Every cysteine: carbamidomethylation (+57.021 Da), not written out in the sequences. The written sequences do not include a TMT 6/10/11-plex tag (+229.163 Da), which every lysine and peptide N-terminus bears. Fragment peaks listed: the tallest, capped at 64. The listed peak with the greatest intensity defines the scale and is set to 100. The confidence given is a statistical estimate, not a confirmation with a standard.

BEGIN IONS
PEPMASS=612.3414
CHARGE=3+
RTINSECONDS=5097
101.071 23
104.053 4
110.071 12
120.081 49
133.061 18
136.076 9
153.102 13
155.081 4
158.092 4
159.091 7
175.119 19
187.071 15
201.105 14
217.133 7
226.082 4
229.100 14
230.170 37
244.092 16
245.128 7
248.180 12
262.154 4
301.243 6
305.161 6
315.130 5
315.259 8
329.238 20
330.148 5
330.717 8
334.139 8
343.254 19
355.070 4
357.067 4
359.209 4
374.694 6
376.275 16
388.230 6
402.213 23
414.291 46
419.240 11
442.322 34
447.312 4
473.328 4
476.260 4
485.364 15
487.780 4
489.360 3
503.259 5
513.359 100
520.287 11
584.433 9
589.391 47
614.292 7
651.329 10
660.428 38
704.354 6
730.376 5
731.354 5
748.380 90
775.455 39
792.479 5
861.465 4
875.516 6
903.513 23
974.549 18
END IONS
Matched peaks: 748.380 -> y6 | 120.081 -> immonium F | 589.391 -> b3 | 775.455 -> b5 | 660.428 -> b4 | 230.170 -> cleaved tag | 442.322 -> b2 | 903.513 -> b6 | 402.213 -> y3-NH3 | 101.071 -> immonium Q | 329.238 -> b1 | 175.119 -> y1 | 974.549 -> b7 | 244.092 -> int DQ | 187.071 -> int AD | 201.105 -> int PM-CO | 229.100 -> int PM | 419.240 -> y3 | 520.287 -> y4 | 651.329 -> y5 | 334.139 -> int FAD | 217.133 -> int PF-CO | 245.128 -> int PF | 301.243 -> a1 | 875.516 -> a6 | 374.694 -> y6++ | 305.161 -> y2-NH3 | 330.148 -> int PMT | 731.354 -> y6-NH3 | 315.130 -> int ADQ | 730.376 -> y6-H2O | 503.259 -> y4-NH3 | 861.465 -> y7 | 158.092 -> y1-NH3 | 104.053 -> immonium M
Top candidate: VLFADQAIPMTPFR (near certain)
Mods: only the fixed ones | Calculated mass: 1834.0014 Da | Explained intensity: 64% | Cleavages seen: 12 of 13 | Protein: Filamin A (flna, I3KN85) | Location: 852-865 | Neutral mass: 1834.002 Da | Peptide ends: one end was not made by the enzyme

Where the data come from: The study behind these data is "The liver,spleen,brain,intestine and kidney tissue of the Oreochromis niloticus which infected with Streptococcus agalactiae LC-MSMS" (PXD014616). The sample originates from Oreochromis niloticus niloticus. Recorded for this sample: fraction: 10. The protease used was trypsin. Mass spectrometer Q Exactive, fragmentation HCD.